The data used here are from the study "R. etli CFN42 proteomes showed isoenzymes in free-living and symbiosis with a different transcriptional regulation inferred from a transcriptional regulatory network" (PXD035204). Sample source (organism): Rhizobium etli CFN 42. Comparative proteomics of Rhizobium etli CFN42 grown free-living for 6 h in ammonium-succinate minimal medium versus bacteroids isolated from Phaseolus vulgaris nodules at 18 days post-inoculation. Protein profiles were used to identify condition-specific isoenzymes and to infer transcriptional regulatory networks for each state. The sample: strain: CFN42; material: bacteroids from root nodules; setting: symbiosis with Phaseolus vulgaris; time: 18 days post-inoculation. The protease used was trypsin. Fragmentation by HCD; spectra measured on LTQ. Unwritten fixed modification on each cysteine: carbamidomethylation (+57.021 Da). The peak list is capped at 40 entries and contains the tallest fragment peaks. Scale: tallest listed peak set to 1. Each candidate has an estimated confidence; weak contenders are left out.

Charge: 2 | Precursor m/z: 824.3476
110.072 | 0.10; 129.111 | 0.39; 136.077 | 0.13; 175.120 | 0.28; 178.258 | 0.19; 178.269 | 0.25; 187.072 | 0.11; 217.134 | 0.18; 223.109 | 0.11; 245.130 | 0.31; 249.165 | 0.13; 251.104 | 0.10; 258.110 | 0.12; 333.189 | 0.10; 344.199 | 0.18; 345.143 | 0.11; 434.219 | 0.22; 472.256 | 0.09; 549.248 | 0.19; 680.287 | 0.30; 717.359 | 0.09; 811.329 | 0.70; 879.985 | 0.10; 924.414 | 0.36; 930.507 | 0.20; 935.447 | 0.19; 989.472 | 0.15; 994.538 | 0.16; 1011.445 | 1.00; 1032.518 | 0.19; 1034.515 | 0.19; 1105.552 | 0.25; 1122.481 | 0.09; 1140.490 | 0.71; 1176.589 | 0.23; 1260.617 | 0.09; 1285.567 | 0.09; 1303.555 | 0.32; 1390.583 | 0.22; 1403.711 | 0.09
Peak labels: y1+ +R 175.120, y3+ +CV 434.219, y4+ +D 549.248, y5+ +M 680.287, y6+ +M 811.329, y7+ +L 924.414, y8+ +S 1011.445, y9+ +E 1140.490, y10+ +Y 1303.555, y11+ +S 1390.583, b3+ +AGE 258.110, b4+ +S 345.143, y9-H2O+ 1122.481, int(GE) 187.072, int(SY-CO) 223.109, int(SY) 251.104, immonium Y 136.077
Proposed sequence: AGESYESLMMDCVR
Chance of being right: 99%
Monoisotopic mass: 1646.6739 Da | Precursor mass error: +4.1 ppm | From protein: Lysyl-tRNA synthetase protein (genX, Q2K301) | Location: 126-139 | Protein's organism: Rhizobium etli | Measured neutral mass: 1646.681 Da